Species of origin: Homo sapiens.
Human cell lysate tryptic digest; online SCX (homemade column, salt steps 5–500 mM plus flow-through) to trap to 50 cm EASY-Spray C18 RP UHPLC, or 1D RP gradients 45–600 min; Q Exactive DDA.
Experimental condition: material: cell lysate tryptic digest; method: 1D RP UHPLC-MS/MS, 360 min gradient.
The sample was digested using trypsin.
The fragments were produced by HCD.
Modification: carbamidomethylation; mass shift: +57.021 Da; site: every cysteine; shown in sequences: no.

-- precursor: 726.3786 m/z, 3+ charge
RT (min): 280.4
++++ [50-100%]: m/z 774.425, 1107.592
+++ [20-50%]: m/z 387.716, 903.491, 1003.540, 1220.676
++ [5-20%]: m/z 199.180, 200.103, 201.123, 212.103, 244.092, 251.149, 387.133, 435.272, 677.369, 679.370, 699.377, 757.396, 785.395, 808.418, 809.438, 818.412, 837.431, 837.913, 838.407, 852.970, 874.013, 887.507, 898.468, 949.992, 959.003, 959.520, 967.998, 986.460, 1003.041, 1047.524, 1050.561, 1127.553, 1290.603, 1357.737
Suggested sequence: (carb)-EAQTSFLHLGYLPNQLFR (confidence 99%)
Modifications: carbamylation on the N-terminus
Chemical formula: C100H149N27O28
Precursor error: +3.4 ppm
Matched intensity: 78%
Bond coverage: 13 of 17
From protein: ATP-dependent RNA helicase DDX1 (DDX1, Q92499)
Protein positions: 721-738
Organism: Homo sapiens
Measured neutral mass: 2176.114 Da
Order not shown by the fragments: F6-L7, N14-Q15, L16-R18
Matched peaks: 200.103: internal AQ, 212.103: internal PN, 244.092: b2, 251.149: internal LH, 387.716: y6++, 435.272: y3, 677.369: y5, 679.370: y11++, 757.396: y6-NH3, 774.425: y6, 809.438: y13++, 852.970: y14++, 887.507: y7, 903.491: y15++, 959.003: y16-NH3++, 1003.041: y17++, 1003.540: y17++ M+1, 1050.561: y8, 1107.592: y9, 1127.553: b10, 1220.676: y10, 1290.603: b11, 1357.737: y11